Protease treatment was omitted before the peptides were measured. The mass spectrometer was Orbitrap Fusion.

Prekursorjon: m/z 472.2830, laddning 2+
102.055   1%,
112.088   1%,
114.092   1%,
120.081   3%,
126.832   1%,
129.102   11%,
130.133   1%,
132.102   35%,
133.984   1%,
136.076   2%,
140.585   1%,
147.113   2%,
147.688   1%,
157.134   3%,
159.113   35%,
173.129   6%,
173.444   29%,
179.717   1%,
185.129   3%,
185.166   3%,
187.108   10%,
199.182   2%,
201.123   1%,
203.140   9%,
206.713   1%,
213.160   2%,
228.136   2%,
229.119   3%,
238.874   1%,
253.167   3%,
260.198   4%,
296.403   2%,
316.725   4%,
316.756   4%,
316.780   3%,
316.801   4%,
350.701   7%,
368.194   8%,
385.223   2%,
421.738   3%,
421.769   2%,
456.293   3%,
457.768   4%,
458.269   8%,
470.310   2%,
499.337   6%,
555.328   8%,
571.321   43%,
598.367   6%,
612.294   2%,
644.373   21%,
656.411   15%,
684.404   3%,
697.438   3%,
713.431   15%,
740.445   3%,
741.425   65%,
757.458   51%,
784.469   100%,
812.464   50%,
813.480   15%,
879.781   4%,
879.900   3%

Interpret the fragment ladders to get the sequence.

Given a precursor m/z of 472.2830 and a charge of 2+, the neutral mass equals 942.551 Da.

The y-ion series, read from the C-terminus, with a start of 19.018 (water plus a proton):
y1 132.102: +113.084 = L/I
y2 203.140: +71.038 = A
y(n) 644.373: +441.233 = a stretch that the mass alone does not identify
y(n) 757.458: +113.085 = L/I
Step from the last y ion to MH+: 186.10 = a gap, perhaps S + V

b ladder, read from the N-terminal end, beginning with a proton (1.007):
b2 187.108: +186.101 = a gap, perhaps S + V
b4 456.293: +269.185 = a gap, perhaps L/I + R
b5 571.321: +115.028 = D
b6 684.404: +113.083 = L/I
b7 741.425: +57.021 = G
b8 812.464: +71.039 = A
The whole peptide (MH+ - H2O) lies 113.08 above the last b ion, matching L/I

The complement of y 644.373 lies 156.10 from b 456.293: R

Putting the steps together: <186.101>LRDLGAL. This is not a full sequence. L is written for L/I.

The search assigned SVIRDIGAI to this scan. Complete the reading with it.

Gap 186.101 -> SV (186.100)
Whole peptide: calculated 942.550 Da, measured 942.551.

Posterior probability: 99%
Fragment ions: 784.47 -> a8+, 741.43 -> b7+, 757.46 -> y7+, 812.46 -> b8+, 571.32 -> b5+, 132.10 -> y1+, 159.11 -> a2+, 644.37 -> y6+, 713.43 -> a7+, 656.41 -> a6+, 187.11 -> b2+, 203.14 -> y2+, 684.40 -> b6+, 456.29 -> b4+, 185.17 -> internal-VI-CO, 185.13 -> y2-H2O+, 229.12 -> internal-DI, 213.16 -> internal-VI, 385.22 -> internal-IRD, 201.12 -> internal-DI-CO, 112.09 -> immonium R-NH3, 114.09 -> y1-H2O+